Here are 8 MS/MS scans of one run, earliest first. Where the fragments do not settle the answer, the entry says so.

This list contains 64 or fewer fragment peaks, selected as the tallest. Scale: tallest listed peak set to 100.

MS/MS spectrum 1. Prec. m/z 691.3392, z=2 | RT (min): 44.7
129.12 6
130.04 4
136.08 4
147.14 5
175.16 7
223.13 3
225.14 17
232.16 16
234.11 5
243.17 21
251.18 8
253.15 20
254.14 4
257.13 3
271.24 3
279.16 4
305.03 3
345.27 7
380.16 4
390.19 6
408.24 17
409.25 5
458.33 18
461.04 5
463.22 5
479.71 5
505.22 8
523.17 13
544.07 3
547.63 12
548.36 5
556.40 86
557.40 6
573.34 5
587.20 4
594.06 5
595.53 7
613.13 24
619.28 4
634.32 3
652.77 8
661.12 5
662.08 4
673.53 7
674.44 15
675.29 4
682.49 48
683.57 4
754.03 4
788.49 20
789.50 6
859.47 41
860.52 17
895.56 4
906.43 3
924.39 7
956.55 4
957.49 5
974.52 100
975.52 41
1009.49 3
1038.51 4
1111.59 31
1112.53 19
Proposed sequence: unassigned
Observed mass: 1380.664 Da

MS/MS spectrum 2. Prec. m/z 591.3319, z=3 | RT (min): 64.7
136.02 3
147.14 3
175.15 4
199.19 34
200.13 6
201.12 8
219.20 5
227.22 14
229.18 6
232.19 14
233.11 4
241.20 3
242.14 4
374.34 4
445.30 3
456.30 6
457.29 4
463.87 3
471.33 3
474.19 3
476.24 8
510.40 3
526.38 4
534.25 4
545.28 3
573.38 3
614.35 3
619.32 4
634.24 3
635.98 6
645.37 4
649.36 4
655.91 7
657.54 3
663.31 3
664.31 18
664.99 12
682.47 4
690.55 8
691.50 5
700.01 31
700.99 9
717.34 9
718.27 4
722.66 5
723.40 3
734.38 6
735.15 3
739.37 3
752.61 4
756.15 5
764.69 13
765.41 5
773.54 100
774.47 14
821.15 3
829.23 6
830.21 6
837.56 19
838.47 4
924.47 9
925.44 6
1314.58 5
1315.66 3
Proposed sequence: unknown
Observed mass: 1770.974 Da

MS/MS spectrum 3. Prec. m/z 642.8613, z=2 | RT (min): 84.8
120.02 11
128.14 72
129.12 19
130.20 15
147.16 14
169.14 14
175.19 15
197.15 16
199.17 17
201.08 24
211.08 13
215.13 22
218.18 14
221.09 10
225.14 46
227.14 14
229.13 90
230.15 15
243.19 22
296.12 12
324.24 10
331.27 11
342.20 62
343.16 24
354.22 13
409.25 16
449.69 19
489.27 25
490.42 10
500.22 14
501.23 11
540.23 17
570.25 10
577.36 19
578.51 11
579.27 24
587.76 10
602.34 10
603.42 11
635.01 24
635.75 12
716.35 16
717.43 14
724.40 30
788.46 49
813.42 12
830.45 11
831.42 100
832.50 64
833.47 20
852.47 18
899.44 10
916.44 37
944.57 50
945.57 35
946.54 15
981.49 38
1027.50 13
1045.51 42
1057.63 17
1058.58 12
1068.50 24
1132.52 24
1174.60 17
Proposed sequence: not identified
Observed mass: 1283.708 Da

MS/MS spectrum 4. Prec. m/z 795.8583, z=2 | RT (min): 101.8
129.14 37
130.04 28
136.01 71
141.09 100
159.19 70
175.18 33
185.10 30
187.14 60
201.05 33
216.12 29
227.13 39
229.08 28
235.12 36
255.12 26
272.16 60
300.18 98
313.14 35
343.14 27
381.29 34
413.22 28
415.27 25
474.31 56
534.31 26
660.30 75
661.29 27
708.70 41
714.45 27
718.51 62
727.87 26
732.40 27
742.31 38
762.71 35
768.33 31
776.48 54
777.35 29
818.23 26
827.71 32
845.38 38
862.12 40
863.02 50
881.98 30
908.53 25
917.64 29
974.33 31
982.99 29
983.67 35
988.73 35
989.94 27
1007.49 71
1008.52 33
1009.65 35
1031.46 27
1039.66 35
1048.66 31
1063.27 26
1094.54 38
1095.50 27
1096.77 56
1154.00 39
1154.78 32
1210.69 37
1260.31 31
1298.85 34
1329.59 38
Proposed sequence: unidentified
Observed mass: 1589.702 Da

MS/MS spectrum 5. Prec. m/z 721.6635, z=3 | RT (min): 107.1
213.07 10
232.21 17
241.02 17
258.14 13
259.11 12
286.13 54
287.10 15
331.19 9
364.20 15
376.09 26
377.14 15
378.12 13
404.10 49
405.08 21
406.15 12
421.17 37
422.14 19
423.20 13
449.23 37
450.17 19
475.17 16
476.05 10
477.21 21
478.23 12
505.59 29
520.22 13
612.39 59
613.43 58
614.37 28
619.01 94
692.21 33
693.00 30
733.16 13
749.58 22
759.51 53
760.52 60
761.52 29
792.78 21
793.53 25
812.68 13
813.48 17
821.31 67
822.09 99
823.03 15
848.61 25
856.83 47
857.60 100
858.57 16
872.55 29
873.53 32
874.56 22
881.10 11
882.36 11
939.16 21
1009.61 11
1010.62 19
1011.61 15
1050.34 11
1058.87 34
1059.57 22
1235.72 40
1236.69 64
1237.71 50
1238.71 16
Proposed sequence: unidentified
Observed mass: 2161.969 Da

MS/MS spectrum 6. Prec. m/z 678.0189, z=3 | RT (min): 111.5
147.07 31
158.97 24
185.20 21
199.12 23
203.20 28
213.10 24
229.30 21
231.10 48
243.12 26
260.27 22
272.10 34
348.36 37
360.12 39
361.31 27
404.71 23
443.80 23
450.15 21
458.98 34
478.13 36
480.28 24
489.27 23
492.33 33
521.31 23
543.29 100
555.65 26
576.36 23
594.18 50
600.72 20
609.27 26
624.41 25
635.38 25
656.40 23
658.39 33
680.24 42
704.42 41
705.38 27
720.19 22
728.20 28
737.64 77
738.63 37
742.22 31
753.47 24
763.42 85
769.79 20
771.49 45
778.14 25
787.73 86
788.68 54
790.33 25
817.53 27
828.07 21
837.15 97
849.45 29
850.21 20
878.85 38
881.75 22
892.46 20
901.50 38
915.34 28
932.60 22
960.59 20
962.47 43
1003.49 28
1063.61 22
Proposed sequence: no confident match
Observed mass: 2031.035 Da

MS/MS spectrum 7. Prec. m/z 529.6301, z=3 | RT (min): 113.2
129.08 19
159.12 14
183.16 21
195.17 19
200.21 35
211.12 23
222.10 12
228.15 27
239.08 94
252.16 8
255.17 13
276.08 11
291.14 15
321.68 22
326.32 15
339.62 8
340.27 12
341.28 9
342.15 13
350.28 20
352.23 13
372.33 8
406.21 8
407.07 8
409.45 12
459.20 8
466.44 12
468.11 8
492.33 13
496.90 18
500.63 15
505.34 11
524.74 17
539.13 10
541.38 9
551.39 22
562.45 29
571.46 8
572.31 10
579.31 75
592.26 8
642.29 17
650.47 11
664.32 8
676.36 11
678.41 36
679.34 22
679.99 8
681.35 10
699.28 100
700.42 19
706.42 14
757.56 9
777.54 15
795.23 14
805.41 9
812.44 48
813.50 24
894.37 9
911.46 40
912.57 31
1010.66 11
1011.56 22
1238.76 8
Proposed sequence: no confident match
Observed mass: 1585.868 Da

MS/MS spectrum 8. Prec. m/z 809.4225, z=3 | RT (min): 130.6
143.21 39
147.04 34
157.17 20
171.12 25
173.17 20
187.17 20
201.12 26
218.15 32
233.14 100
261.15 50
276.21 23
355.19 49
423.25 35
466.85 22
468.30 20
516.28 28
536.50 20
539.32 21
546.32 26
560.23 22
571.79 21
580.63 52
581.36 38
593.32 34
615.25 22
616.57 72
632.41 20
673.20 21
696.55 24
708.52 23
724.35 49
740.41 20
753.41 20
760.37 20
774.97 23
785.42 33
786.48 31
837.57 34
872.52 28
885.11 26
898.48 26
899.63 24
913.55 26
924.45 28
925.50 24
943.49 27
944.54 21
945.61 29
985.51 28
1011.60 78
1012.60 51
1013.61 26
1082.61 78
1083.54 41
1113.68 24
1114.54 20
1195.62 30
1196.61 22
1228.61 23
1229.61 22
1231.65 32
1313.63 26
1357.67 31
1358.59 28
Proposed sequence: not identified
Observed mass: 2425.246 Da

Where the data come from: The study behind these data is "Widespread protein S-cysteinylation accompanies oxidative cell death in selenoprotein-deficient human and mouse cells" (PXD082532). Species in the dataset: Homo sapiens and Mus musculus. In situ TCA precipitation, lysis with NEM thiol blocking, acetone re-precipitation, in-gel trypsin digestion; C18 nanoLC 130-min gradient, Orbitrap Fusion Lumos with FAIMS (-40/-55/-70 V), DDA with HCD and ion-trap MS2. Sample details: extract: in-gel tryptic digest. Cleavage enzyme: trypsin. Fragment spectra were generated by HCD and measured on Orbitrap Fusion Lumos. Fragment tolerance: 0.5 m/z.